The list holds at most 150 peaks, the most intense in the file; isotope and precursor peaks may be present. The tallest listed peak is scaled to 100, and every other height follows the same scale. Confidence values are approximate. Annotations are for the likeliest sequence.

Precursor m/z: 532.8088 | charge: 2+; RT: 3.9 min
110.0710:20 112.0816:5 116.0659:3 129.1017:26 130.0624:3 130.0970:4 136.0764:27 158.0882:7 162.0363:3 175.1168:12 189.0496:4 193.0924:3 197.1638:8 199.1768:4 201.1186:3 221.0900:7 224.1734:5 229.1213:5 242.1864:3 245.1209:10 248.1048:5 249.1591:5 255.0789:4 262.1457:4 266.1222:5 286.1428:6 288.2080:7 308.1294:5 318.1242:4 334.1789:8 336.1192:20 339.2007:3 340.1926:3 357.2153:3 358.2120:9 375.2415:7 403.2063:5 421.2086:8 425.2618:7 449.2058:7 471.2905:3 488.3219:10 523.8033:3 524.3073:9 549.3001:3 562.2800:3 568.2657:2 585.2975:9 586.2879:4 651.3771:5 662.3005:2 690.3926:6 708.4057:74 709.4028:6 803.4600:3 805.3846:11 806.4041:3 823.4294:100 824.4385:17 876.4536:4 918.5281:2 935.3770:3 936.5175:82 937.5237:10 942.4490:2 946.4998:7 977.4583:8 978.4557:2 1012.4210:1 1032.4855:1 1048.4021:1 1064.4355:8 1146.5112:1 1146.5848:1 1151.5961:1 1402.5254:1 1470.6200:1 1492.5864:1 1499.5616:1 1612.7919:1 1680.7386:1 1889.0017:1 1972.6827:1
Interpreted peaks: imm Y = 136.0764, y1 = 175.1168, b2-H2O = 224.1734, b2 = 242.1864, y2-NH3 = 245.1209, int LDG = 286.1428, int GYL = 334.1789, int DGY = 336.1192, b3-H2O = 339.2007, b3-NH3 = 340.1926, b3 = 357.2153, y3-NH3 = 358.2120, y3 = 375.2415, y7-H2O++ = 403.2063, int LDGY = 449.2058, y4-NH3 = 471.2905, y4 = 488.3219, prec-H2O++ = 523.8033, y5 = 651.3771, b6 = 690.3926, y6 = 708.4057, y6 M+1 = 709.4028, b7 = 803.4600, y7-NH3 = 806.4041, y7 = 823.4294, y7 M+1 = 824.4385, y8 = 936.5175, y8 M+1 = 937.5237
Interpretation: KLDGYLLSR
Estimated probability: 99%
Calculated mass: 1063.6026 Da | Mass error: +0.4 ppm | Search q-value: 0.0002 | Order not shown by the fragments: none

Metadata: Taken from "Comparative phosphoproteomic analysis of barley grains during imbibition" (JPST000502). The study asks how after-ripening, which reduces grain dormancy, changes phosphosignaling in barley embryos during water imbibition. Freshly harvested and after-ripened half-grains were imbibed for 0, 1, 3 and 10 h, and the phosphoproteomes of the dissected embryos were compared. Sample details: organism: Hordeum vulgare; strain: Golden Promise; material: embryo; extract: phosphopeptide enrichment (HAMMOC, titania). Enzymatic digestion was performed using trypsin. The instrument used was TripleTOF 5600.